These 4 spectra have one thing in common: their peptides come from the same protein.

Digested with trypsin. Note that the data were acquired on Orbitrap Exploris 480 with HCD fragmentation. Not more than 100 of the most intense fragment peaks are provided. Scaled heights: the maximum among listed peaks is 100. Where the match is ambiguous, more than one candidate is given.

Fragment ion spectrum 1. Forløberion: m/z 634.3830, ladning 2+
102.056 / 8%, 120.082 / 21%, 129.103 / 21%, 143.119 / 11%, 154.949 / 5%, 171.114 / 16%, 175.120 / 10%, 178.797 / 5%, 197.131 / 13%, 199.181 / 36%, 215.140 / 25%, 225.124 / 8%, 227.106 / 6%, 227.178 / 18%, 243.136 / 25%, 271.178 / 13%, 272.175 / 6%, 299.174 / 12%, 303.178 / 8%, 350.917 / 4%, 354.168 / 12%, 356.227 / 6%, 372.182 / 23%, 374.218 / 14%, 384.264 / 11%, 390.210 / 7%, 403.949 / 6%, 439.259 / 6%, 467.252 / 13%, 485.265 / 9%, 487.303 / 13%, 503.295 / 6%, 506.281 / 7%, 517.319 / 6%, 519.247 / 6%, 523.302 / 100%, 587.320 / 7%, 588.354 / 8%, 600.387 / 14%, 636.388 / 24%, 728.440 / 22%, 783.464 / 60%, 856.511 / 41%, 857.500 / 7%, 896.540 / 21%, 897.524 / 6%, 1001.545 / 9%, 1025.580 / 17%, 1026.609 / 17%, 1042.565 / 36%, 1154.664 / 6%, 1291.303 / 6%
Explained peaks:
175.120 y1
303.178 y3
374.218 y4
487.303 y5
600.387 y6
728.440 y7
856.511 y8
1026.609 y10
1154.664 y12
171.114 b2
299.174 b4
143.119 a2
271.178 a4
Likeliest peptide: LGAGLQQLLAGAR
Certainty: high, 99%
Also possible: n/a
Probable second peptide in the scan: ELEIFIPPGPR, 2+, precursor 634.36. Ions: b2 243.136, y2 272.175, b3 372.182, b4 485.265, y5 523.302, y6 636.388, y8 896.540, y9 1025.580

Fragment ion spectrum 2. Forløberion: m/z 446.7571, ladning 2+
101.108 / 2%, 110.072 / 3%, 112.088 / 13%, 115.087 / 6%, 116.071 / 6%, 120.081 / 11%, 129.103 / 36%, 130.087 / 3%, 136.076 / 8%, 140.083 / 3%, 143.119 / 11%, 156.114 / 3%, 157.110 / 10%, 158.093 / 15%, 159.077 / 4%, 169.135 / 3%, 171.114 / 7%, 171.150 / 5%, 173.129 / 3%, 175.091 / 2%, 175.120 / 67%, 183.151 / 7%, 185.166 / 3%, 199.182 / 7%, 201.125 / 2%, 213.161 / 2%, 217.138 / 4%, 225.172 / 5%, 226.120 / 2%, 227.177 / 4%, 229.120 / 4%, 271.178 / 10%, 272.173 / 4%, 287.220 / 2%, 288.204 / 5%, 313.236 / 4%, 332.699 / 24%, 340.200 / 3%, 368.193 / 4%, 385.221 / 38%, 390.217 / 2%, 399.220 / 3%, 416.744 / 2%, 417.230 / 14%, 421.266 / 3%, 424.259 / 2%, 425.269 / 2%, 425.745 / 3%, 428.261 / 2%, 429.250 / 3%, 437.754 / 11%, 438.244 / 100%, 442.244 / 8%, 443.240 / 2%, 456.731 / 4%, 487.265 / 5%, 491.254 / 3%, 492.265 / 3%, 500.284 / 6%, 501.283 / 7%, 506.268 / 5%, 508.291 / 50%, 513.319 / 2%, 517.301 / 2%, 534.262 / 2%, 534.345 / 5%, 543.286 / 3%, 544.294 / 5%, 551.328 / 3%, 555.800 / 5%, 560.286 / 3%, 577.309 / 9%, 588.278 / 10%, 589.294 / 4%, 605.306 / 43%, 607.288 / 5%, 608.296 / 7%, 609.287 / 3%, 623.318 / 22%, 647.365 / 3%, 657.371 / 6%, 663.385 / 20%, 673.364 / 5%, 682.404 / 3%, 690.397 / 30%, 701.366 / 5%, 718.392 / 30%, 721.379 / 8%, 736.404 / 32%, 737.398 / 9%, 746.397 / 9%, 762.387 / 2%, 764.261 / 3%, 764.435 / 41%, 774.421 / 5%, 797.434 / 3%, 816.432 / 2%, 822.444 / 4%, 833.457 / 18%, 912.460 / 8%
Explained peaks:
175.120 y1
288.204 y2
508.291 y4
623.318 y5
736.404 y6
385.221 b3
442.244 b4
605.306 b5
718.392 b6
157.110 y1-H2O
158.093 y1-NH3
271.178 y2-NH3
368.193 b3-NH3
588.278 b5-NH3
701.366 b6-NH3
577.309 a5
690.397 a6
437.754 precursor-H2O(2+)
438.244 precursor-NH3(2+)
201.125 internal-ID-CO
229.120 internal-ID
112.088 imm. R-NH3
136.076 imm. Y
Likeliest peptide: RIDGYLR
Certainty: high, 99%
Also possible: n/a

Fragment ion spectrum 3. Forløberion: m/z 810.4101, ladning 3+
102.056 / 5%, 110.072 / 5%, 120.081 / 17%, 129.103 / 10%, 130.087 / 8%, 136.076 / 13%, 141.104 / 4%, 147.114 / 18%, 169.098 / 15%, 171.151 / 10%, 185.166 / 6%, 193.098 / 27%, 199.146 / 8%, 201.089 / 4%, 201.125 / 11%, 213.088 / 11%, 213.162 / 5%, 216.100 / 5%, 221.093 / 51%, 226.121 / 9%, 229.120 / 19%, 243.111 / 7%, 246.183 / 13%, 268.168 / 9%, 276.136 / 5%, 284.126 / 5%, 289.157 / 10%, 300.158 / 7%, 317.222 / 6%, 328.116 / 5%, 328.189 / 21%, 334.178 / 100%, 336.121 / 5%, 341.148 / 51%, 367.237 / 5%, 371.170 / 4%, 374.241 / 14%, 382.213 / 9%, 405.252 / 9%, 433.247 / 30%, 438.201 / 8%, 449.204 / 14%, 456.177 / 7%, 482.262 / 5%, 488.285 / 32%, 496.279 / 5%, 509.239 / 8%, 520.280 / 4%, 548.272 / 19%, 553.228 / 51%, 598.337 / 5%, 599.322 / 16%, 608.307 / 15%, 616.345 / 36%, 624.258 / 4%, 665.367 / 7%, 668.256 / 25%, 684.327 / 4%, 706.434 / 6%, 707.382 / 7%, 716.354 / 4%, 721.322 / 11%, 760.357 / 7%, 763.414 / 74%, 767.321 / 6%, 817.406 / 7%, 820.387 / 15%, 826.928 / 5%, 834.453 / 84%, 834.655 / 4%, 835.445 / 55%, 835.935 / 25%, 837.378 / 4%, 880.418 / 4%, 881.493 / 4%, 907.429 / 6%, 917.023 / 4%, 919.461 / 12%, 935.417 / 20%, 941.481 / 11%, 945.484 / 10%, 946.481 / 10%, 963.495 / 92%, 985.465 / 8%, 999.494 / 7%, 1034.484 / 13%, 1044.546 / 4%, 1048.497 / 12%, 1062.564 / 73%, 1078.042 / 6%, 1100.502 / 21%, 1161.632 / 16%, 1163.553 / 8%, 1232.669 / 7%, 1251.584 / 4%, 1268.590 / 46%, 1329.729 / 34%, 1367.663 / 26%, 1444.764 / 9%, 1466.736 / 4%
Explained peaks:
147.114 y1
246.183 y2
317.222 y3
374.241 y4
488.285 y5
616.345 y6
763.414 y7
382.213 y7(2+)
834.453 y8
963.495 y9
1062.564 y10
1161.632 y11
1232.669 y12
1329.729 y13
665.367 y13(2+)
1444.764 y14
835.445 y16(2+)
941.481 y18(2+)
221.093 b2
334.178 b3
433.247 b4
548.272 b5
760.357 b7
985.465 b9
1100.502 b10
1268.590 b12
1367.663 b13
1466.736 b14
129.103 y1-H2O
130.087 y1-NH3
599.322 y6-NH3
945.484 y9-H2O
946.481 y9-NH3
1044.546 y10-H2O
826.928 y16-NH3(2+)
193.098 a2
405.252 a4
520.280 a5
141.104 internal-PA-CO
169.098 internal-PA
171.151 internal-VV-CO
185.166 internal-LV-CO
199.146 internal-VV
201.089 internal-EA
201.125 internal-VE-CO
213.088 internal-DP
213.162 internal-LV
226.121 internal-PQ
229.120 internal-VE
243.111 internal-QN
268.168 internal-PAV
276.136 internal-FQ
284.126 internal-DPA
300.158 internal-VEA
328.116 internal-DPD
328.189 internal-LVD
341.148 internal-DPQ
367.237 internal-PAVV
371.170 internal-QNGA
438.201 internal-PDPQ
456.177 internal-DPQD
496.279 internal-PAVVE
509.239 internal-PQDPA
553.228 internal-PDPQD
608.307 internal-PQDPAV
102.056 imm. E
120.081 imm. F
136.076 imm. Y
Likeliest peptide: GYLVDPDPQDPAVVEAFQNGAVK
Certainty: high, 99%
Also possible: n/a

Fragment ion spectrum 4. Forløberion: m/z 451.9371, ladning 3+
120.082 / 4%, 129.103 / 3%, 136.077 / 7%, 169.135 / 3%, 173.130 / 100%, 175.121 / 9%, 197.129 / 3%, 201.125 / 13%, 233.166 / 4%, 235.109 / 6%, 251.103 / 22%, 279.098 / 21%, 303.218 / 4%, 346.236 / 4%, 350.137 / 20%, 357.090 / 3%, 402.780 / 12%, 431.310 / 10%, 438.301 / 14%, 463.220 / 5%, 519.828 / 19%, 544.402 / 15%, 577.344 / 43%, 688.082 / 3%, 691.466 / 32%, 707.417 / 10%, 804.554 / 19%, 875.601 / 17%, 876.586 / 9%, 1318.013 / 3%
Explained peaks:
175.121 y1
303.218 y2
431.310 y3
544.402 y4
691.466 y5
346.236 y5(2+)
804.554 y6
402.780 y6(2+)
875.601 y7
438.301 y7(2+)
519.828 y8(2+)
577.344 y9(2+)
201.125 b2
173.130 a2
235.109 internal-YA
251.103 internal-DY-CO
279.098 internal-DY
350.137 internal-DYA
463.220 internal-LDYA
120.082 imm. F
136.077 imm. Y
Likeliest peptide: SLDYALFLKKR
Certainty: high, 99%
Also possible: n/a

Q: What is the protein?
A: FMN-binding glutamate synthase family protein (C3Y92_08075, A0A4P6HPT4, Solidesulfovibrio carbinolicus).

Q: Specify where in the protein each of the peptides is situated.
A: RIDGYLR (176-182), SLDYALFLKKR (236-246), GYLVDPDPQDPAVVEAFQNGAVK (247-269), LGAGLQQLLAGAR (490-502).

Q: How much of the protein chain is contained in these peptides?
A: The coverage comes to 54 of 544 residues, or 10%.